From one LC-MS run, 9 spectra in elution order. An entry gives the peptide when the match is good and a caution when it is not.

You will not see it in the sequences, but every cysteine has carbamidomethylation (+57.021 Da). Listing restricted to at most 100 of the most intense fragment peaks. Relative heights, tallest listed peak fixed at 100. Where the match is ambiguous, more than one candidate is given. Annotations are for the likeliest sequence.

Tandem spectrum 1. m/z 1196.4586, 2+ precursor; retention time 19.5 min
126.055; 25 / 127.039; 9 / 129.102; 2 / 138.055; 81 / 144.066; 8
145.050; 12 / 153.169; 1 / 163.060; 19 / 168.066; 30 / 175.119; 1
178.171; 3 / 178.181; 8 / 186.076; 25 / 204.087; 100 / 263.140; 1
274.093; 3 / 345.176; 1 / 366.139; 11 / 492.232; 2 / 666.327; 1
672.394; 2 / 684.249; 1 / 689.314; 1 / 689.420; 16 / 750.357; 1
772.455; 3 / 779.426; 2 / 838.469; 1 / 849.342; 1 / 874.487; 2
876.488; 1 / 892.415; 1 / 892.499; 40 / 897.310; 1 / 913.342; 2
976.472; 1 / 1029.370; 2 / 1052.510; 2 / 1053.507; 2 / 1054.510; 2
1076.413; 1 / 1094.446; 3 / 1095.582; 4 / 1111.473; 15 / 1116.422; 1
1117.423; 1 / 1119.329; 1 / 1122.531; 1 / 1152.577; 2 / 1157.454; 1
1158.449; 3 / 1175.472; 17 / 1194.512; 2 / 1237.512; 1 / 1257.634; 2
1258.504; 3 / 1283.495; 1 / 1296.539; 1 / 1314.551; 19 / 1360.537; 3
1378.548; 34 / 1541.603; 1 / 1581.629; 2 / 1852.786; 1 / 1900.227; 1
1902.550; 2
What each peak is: 492.232 y4, 913.342 y7 +CNM(+15.99), 1076.413 y8 +Y, 263.140 b2 +VY, 684.249 b5 +CNM(+15.99), 1029.370 b8 +TED, 129.102 y1-H2O, 689.314 y6-CH4SO, 849.342 y7-CH4SO, 897.310 b7-NH3, 138.055 HexNAc fragment, 144.066 HexNAc fragment, 168.066 HexNAc-2H2O, 186.076 HexNAc-H2O, 204.087 HexNAc, 366.139 HexHexNAc, 1175.472 Y0, 1378.548 Y1, 1581.629 Y2
Match: VYCN(+1216.42)M(+15.99)TEDK
Conf.: 90%
Formula: C93H150N14O54S2

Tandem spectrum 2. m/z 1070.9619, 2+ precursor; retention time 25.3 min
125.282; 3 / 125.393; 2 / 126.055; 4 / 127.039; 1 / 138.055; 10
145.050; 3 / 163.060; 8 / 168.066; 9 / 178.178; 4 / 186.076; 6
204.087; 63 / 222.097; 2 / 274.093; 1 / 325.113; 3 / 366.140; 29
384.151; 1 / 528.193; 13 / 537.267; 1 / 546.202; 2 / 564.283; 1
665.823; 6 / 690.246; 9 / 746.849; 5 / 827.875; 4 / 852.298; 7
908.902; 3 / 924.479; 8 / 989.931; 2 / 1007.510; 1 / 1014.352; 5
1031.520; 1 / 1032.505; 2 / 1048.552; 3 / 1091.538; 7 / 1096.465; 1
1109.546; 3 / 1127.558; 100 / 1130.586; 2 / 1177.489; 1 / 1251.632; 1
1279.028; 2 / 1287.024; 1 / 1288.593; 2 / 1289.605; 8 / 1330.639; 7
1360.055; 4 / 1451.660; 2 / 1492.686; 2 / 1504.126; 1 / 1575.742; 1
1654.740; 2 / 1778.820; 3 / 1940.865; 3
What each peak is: -
Match: unknown

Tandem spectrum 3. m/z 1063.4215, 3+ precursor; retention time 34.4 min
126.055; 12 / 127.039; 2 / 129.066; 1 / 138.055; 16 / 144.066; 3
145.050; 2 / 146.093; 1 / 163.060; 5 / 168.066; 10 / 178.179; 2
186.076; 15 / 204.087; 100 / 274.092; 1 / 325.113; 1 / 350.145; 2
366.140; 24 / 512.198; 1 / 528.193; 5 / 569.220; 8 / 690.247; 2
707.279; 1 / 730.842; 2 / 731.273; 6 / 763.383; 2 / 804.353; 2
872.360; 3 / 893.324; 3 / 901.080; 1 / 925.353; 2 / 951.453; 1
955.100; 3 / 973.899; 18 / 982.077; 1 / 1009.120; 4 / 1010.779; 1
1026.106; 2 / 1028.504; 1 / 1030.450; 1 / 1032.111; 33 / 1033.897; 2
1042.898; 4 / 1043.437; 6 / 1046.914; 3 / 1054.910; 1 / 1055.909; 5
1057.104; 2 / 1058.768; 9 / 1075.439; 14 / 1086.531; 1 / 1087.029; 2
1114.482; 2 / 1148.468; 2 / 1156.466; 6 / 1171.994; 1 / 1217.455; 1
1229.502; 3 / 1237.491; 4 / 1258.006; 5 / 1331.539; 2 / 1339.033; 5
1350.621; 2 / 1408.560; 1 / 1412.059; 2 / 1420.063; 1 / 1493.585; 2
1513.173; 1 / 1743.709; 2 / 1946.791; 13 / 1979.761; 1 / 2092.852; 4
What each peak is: -
Match: unidentified

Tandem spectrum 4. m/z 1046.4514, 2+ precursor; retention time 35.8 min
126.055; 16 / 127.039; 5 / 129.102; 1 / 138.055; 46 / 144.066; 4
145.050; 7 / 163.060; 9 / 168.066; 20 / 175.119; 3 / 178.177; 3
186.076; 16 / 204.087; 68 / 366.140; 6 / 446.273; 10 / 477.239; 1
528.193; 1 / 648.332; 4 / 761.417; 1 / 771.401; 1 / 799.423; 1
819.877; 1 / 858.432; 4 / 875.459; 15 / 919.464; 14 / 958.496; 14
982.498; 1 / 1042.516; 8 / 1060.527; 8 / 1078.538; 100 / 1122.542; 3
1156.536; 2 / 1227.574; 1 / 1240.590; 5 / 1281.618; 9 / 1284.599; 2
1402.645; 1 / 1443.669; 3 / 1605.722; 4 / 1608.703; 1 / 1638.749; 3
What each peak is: 175.119 y1 +R, 446.273 y4 +SLA, 648.332 y6 +SD, 761.417 y7 +L, 138.055 HexNAc fragment, 144.066 HexNAc fragment, 168.066 HexNAc-2H2O, 186.076 HexNAc-H2O, 204.087 HexNAc, 366.140 HexHexNAc, 528.193 Hex2HexNAc, 875.459 Y0, 1078.538 Y1, 1281.618 Y2, 1443.669 Y3, 1605.722 Y4
Match: N(+1216.42)LSDSLAR
Conf.: 90%
Formula: C81H138N14O49

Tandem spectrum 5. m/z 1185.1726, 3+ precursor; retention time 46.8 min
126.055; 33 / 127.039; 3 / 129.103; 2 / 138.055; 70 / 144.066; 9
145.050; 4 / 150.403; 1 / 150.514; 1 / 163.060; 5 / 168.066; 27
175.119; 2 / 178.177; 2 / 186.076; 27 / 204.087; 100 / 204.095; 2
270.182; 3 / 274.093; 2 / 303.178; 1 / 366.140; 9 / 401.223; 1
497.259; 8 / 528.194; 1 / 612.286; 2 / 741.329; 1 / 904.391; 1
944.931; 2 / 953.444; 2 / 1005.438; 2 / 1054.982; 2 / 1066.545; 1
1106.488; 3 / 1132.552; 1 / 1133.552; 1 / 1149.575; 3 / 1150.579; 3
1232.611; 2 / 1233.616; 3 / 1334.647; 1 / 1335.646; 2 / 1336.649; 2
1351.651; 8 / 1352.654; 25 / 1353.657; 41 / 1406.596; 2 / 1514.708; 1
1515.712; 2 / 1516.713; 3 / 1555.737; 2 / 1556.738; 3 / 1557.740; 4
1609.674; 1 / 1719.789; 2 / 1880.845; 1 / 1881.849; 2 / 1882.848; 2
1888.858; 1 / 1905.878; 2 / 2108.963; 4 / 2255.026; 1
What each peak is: 175.119 y1 +R, 303.178 y3 +GA, 497.259 y5 +GH, 612.286 y6 +D, 741.329 y7 +E, 904.391 y8 +Y, 1005.438 y9 +T, 1106.488 y10 +T, 1406.596 y13 +GNE, 270.182 b3 +GVL, 401.223 b4 +M, 129.103 a2, 138.055 HexNAc fragment, 144.066 HexNAc fragment, 168.066 HexNAc-2H2O, 186.076 HexNAc-H2O, 204.087 HexNAc, 366.140 HexHexNAc, 528.194 Hex2HexNAc, 953.444 Y0++, 1054.982 Y1++, 1905.878 Y0, 2108.963 Y1, 2255.026 Y1+Fuc
Match: GVLMVGN(+1647.61)ETTYEDGHGAR
Conf.: 90%
Formula: C143H229N29O73S

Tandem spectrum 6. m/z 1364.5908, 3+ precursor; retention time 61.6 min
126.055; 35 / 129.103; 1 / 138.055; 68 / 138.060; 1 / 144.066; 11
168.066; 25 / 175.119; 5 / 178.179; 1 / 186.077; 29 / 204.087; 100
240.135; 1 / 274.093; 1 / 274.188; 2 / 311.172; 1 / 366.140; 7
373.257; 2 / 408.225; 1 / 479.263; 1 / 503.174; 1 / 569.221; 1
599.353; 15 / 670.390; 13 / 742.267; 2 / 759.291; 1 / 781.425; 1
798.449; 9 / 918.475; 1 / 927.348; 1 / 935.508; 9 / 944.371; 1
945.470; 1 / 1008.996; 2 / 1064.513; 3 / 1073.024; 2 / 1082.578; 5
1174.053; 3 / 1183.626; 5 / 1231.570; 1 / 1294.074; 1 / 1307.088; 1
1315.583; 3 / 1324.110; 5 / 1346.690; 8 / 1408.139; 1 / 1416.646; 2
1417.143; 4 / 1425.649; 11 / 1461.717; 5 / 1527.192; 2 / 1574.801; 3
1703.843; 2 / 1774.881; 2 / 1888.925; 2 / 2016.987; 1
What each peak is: 175.119 y1 +R, 274.188 y2 +V, 373.257 y3 +V, 599.353 y5 +PE, 670.390 y6 +A, 798.449 y7 +Q, 935.508 y8 +H, 1082.578 y9 +F, 1183.626 y10 +T, 1346.690 y11 +Y, 1461.717 y12 +D, 1574.801 y13 +I, 1703.843 y14 +E, 1774.881 y15 +A, 1888.925 y16 +N, 2016.987 y18 +GA, 1008.996 y18++, 1073.024 y19++ +Q, 1174.053 y21++ +SD, 1231.570 y22++ +D, 503.174 b5, 759.291 b8 +QGA, 944.371 b10 +NA, 781.425 y7-NH3, 918.475 y8-NH3, 1064.513 y19-NH3++, 742.267 b8-NH3, 927.348 b10-NH3, 138.055 HexNAc fragment, 144.066 HexNAc fragment, 168.066 HexNAc-2H2O, 186.077 HexNAc-H2O, 204.087 HexNAc, 366.140 HexHexNAc, 1324.110 Y0++, 1425.649 Y1++, 1527.192 Y2++
Match: ANDSDQGANAEIDYTFHQAPEVVR with an N-glycan of about 1445 Da, composition not settled
Conf.: 90%

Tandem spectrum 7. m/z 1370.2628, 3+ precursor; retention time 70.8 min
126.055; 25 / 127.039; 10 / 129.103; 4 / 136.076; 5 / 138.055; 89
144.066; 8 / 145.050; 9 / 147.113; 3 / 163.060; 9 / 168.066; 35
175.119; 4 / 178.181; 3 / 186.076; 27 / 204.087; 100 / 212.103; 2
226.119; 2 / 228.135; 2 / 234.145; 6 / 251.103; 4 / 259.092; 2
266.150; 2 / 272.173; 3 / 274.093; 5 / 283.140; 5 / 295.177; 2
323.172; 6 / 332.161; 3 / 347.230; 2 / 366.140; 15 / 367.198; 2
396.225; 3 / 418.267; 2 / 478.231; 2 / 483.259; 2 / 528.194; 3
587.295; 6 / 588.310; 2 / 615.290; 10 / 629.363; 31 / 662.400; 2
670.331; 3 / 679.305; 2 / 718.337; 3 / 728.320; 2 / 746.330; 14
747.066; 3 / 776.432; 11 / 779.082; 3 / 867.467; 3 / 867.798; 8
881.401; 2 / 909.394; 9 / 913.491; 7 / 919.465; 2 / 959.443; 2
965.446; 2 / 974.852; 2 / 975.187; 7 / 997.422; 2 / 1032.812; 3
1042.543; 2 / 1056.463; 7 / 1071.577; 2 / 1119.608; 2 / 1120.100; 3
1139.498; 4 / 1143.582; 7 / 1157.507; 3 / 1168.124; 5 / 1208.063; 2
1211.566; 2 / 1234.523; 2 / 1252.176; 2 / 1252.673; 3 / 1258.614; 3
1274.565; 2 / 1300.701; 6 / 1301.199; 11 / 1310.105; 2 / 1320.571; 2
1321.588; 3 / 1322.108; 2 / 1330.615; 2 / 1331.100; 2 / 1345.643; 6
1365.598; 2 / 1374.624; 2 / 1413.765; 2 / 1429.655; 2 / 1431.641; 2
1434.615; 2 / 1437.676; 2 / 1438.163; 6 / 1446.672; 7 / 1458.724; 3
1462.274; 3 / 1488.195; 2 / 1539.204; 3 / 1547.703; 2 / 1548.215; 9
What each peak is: 147.113 y1 +K, 234.145 y2 +S, 347.230 y3 +I, 418.267 y4 +A, 629.363 y6 +PN, 776.432 y7 +F, 913.491 y8 +H, 1143.582 y10 +TE, 1258.614 y11 +D, 1345.643 y12 +S, 1458.724 y13 +L, 1208.063 y20++, 251.103 b2 +YS, 478.231 b4 +VQ, 615.290 b5 +H, 746.330 b6 +M, 909.394 b7 +Y, 1056.463 b8 +F, 1157.507 b9 +T, 1320.571 b10 +Y, 1434.615 b11 +N, 1547.703 b12 +L, 129.103 y1-H2O, 332.161 b3-H2O, 728.320 b6-H2O, 1139.498 b9-H2O, 1321.588 b22-NH3++, 587.295 a5, 718.337 a6, 881.401 a7, 138.055 HexNAc fragment, 144.066 HexNAc fragment, 168.066 HexNAc-2H2O, 186.076 HexNAc-H2O, 204.087 HexNAc, 366.140 HexHexNAc, 528.194 Hex2HexNAc, 1446.672 Y0++, 1548.215 Y1++, 212.103 int(PN), 228.135 int(VQ), 283.140 int(PNA), 396.225 int(PNAI), 483.259 int(PNAIS), 136.076 imm. Y
Match: YSVQHMYFTYNLSDTEHFPNAISK, glycosylated (about 1216 Da of glycan, composition uncertain)
Conf.: 90%

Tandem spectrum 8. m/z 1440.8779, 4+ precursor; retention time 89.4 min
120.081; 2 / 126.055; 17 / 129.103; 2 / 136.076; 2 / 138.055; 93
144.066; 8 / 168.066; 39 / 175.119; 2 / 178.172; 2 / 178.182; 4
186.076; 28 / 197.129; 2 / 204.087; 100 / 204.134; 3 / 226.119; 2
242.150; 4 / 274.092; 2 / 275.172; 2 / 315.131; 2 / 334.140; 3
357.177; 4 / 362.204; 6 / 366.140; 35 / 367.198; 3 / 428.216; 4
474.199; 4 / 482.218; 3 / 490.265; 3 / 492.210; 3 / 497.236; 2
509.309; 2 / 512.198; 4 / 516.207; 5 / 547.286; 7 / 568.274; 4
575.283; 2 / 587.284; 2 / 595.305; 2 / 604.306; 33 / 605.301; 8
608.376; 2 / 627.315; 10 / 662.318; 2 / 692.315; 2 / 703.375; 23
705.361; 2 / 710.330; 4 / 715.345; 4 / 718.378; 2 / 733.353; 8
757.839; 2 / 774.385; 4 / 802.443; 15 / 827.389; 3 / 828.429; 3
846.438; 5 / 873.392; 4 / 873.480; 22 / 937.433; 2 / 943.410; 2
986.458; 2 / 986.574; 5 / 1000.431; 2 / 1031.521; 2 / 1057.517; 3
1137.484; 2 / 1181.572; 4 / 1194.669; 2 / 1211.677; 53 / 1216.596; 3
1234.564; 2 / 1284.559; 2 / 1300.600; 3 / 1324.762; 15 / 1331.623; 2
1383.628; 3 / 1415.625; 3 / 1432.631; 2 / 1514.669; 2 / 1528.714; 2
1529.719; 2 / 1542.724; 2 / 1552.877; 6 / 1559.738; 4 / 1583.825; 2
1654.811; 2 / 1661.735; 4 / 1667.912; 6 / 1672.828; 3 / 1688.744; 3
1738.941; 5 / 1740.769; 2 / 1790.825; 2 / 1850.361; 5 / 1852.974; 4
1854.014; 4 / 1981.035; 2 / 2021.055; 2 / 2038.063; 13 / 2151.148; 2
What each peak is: -
Match: not identified

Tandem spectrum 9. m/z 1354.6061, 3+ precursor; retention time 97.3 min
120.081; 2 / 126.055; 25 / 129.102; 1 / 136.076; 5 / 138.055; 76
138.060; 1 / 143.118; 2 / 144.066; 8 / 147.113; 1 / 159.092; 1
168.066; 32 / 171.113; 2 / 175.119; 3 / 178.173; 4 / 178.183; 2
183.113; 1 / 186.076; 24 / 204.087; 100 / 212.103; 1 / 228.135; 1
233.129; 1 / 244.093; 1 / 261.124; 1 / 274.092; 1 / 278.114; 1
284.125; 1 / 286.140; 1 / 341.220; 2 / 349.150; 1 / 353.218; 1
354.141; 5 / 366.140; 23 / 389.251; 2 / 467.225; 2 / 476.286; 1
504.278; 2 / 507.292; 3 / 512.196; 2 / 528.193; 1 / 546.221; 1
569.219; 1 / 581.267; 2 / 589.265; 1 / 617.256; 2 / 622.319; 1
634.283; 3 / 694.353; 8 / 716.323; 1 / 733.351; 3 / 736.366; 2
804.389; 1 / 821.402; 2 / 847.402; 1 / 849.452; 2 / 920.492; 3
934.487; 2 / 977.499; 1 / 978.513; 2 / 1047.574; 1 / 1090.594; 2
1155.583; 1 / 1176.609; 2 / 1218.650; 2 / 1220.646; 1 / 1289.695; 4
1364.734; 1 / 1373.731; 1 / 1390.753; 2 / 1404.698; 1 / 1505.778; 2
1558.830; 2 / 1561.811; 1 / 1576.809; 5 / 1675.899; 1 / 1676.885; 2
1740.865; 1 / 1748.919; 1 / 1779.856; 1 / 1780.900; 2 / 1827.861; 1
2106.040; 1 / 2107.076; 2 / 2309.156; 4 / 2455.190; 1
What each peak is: 175.119 y1 +R, 389.251 y3 +TI, 504.278 y4 +D, 1373.731 y12, 286.140 b3 +VGE, 634.283 b6 +YNA, 733.351 b7 +V, 804.389 b8 +A, 546.221 b5-NH3, 617.256 b6-NH3, 716.323 b7-NH3, 129.102 a2, 138.055 HexNAc fragment, 144.066 HexNAc fragment, 168.066 HexNAc-2H2O, 186.076 HexNAc-H2O, 204.087 HexNAc, 366.140 HexHexNAc, 512.196 HexHexNAcFuc, 528.193 Hex2HexNAc, 2309.156 Y1, 2455.190 Y1+Fuc, 143.118 int(AV-CO), 171.113 int(AV), 228.135 int(IN), 278.114 int(YN), 341.220 int(IIN), 349.150 int(YNA), 136.076 imm. Y
Match: VGEYNAVADTLEIINDTIR plus an N-glycan near 1956 Da; its composition is open
Conf.: 90%

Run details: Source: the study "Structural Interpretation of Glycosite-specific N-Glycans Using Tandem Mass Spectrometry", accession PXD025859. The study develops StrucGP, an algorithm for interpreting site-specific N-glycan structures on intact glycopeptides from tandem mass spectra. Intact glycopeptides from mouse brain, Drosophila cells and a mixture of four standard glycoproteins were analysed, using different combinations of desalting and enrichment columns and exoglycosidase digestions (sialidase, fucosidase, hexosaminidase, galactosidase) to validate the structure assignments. Experimental condition: organism: Mus musculus; material: brain; treatment: untreated; extract: MAX glycopeptide enrichment. Peptides were generated by digestion with trypsin. Spectra were acquired by HCD fragmentation; the instrument was Orbitrap Fusion Lumos.